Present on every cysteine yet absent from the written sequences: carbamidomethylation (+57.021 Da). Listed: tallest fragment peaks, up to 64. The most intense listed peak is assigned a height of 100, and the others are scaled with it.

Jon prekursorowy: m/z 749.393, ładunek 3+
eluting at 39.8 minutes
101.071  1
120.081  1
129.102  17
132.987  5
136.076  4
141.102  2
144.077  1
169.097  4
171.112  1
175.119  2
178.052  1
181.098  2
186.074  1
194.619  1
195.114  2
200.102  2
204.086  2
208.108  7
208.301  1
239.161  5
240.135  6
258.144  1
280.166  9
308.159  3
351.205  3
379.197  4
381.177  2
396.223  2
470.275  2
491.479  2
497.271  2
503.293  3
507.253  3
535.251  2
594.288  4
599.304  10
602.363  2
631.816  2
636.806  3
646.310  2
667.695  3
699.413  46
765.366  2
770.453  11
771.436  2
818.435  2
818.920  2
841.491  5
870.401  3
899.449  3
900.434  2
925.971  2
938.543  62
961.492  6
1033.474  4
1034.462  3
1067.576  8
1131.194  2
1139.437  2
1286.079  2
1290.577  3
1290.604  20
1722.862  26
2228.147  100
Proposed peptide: QPVAQSYGGYKEPAAPVSIQR - near certain
PTMs: none
Monoisotopic mass: 2245.1491 Da
Bonds covered: 12 of 20
From protein: LIM and SH3 domain protein 1 (LASP1, Q14847)
Species: Homo sapiens
Annotation: 175.119 (y1) | 503.293 (y4) | 602.363 (y5) | 699.413 (y6) | 770.453 (y7) | 841.491 (y8) | 938.543 (y9) | 1067.576 (y10) | 818.435 (y15 2+) | 1722.862 (y16) | 925.971 (y17 2+) | 961.492 (y18 2+) | 396.223 (b4) | 208.108 (b2-H2O) | 308.159 (b3-NH3) | 379.197 (b4-NH3) | 507.253 (b5-NH3) | 594.288 (b6-NH3) | 870.401 (b9-H2O) | 1033.474 (b10-H2O) | 1034.462 (b10-NH3) | 1290.604 (b12-H2O) | 646.310 (b12-NH3 2+) | 765.366 (b15-H2O 2+) | 101.071 (a1) | 141.102 (internal PA-CO) | 169.097 (internal PA) | 171.112 (internal VA) | 200.102 (internal AQ) | 240.135 (internal PAA) | 258.144 (internal KE) | 136.076 (immonium Y)

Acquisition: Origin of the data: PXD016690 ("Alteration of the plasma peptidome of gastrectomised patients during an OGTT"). The origin of the sample is Homo sapiens. Sample conditions: material: blood plasma; extract: acetonitrile precipitation and HLB solid-phase extraction (peptides). These are peptides measured without any protease digest. Instrument = Q Exactive.